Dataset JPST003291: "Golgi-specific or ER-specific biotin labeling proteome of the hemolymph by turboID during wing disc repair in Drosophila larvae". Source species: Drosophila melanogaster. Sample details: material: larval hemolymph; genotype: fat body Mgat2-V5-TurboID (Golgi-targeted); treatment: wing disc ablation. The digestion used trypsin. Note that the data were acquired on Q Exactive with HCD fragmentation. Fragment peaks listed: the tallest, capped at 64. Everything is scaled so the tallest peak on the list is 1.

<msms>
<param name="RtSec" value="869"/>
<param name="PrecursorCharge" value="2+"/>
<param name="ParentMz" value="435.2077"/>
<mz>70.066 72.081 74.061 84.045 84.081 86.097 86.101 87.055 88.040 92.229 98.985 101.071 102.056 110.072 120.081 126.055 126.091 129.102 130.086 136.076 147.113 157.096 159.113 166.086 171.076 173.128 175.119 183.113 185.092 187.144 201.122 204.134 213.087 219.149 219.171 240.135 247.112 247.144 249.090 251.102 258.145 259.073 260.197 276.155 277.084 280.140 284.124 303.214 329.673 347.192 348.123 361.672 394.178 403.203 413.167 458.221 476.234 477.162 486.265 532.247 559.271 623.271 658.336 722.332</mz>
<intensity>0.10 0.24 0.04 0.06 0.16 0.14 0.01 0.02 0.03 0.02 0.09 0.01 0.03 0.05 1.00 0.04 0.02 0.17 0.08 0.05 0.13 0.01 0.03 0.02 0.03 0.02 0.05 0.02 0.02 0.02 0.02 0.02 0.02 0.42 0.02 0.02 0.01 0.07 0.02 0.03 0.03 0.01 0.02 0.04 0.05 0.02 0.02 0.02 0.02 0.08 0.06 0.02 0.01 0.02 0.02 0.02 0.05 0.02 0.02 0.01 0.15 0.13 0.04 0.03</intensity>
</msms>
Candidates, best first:
- FVM[Oxidation]EAEK (confident)
Mods: oxidation on M3
Precursor error: +0.9 ppm
Backbone bonds with an ion: 6 of 6
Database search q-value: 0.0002
From protein: Larval serum protein 1 alpha chain (Lsp1alpha, P11995)
Order taken from the database: none
Labelled peaks: {"72.081": "Imm-V", "84.045": "Imm-E-H2O", "84.081": "Imm-K-NH3", "102.056": "Imm-E", "120.081": "Imm-F", "129.102": "y1-H2O", "130.086": "y1-NH3", "147.113": "y1", "219.149": "a2", "247.112": "internal-VM[Oxidation]", "247.144": "b2", "249.090": "internal-M[Oxidation]E-CO", "258.145": "y2-H2O", "259.073": "internal-M[Oxidation]E-H2O", "276.155": "y2", "277.084": "internal-M[Oxidation]E", "329.673": "y6-CH4SO^2+", "347.192": "y3", "348.123": "internal-M[Oxidation]EA", "361.672": "y6^2+", "394.178": "b3", "458.221": "y4-H2O", "476.234": "y4", "477.162": "internal-M[Oxidation]EAE", "559.271": "y5-CH4SO", "623.271": "y5", "658.336": "y6-CH4SO", "722.332": "y6"}